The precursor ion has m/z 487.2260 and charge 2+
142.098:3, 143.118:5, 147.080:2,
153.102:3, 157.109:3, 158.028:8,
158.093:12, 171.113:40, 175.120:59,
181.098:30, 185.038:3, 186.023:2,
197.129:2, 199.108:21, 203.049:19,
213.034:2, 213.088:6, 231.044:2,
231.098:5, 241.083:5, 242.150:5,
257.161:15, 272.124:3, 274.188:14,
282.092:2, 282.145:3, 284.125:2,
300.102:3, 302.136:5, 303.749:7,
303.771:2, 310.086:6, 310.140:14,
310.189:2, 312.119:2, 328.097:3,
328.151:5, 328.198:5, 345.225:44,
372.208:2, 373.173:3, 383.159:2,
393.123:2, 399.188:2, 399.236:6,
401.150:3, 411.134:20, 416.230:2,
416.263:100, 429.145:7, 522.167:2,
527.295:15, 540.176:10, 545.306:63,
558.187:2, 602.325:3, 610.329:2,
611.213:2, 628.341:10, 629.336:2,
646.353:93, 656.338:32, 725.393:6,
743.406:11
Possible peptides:
#1 C[+39.9949]SPTEAAVR (more likely than not)
Peak assignments:
mz,ion
416.263,y4+
646.353,y6+
545.306,y5+
175.120,y1+
345.225,y3+
171.113,internal AV
181.098,internal PT-H2O
199.108,internal PT
411.134,b4-H2O+
203.049,a2+
527.295,y5-H2O+
257.161,y2-NH3+
274.188,y2+
310.140,internal PTE-H2O
158.093,y1-NH3+
743.406,y7+
628.341,y6-H2O+
540.176,b5-H2O+
429.145,b4+
310.086,b3-H2O+
725.393,y7-H2O+
213.088,internal TE-H2O
399.236,y4-NH3+
328.151,internal PTE
328.198,y3-NH3+
302.136,internal TEA
242.150,internal AAV
231.098,internal TE
143.118,internal AV-CO
401.150,a4+
300.102,a3+
373.173,internal TEAA
272.124,internal EAA
328.097,b3+
157.109,y1-H2O+
231.044,b2+
558.187,b5+
399.188,internal PTEA
372.208,y7++
213.034,b2-H2O+
284.125,internal TEA-H2O
611.213,b6-H2O+

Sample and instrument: Sampled organism(s): Equus caballus. Experimental condition: material: dental pulp of cheek tooth; extract: guanidine hydrochloride extract. enzyme=trypsin. Run on Q Exactive HF.